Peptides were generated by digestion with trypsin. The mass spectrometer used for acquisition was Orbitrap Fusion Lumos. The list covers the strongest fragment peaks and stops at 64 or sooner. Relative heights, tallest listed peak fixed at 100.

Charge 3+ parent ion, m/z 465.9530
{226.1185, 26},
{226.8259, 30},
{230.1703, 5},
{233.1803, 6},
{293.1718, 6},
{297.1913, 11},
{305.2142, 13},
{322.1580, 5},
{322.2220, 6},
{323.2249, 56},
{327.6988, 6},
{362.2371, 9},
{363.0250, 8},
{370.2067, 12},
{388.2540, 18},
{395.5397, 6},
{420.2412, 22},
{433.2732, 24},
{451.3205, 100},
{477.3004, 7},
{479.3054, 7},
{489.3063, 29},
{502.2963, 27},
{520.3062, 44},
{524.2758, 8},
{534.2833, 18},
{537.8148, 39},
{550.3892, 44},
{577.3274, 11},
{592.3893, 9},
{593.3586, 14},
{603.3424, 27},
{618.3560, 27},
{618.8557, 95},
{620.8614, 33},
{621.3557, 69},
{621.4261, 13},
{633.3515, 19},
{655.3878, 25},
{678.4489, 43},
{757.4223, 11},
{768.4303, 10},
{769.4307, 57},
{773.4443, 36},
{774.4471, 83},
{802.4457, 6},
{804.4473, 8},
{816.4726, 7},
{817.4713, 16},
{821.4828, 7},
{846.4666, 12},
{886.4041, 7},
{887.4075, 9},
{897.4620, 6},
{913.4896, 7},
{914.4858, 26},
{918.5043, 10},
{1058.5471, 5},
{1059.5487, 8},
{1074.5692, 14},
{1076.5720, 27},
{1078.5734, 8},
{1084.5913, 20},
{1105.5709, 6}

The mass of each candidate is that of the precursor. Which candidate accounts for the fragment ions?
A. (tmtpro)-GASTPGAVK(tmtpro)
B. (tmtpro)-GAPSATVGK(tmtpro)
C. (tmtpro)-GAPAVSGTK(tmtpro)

The peptide is (tmtpro)-GASTPGAVK(tmtpro) (A).

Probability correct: 99%
Matched peaks: [(451.3205, "y_1"), (550.3892, "y_2"), (621.4261, "y_3"), (678.4489, "y_4"), (388.2540, "y_5++"), (362.2371, "b_1"), (433.2732, "b_2"), (520.3062, "b_3"), (621.3557, "b_4"), (846.4666, "b_7"), (502.2963, "b_3-H2O"), (603.3424, "b_4-H2O"), (757.4223, "b_6-H2O"), (593.3586, "a_4"), (226.1185, "internal PGA"), (305.2142, "cleaved tag")]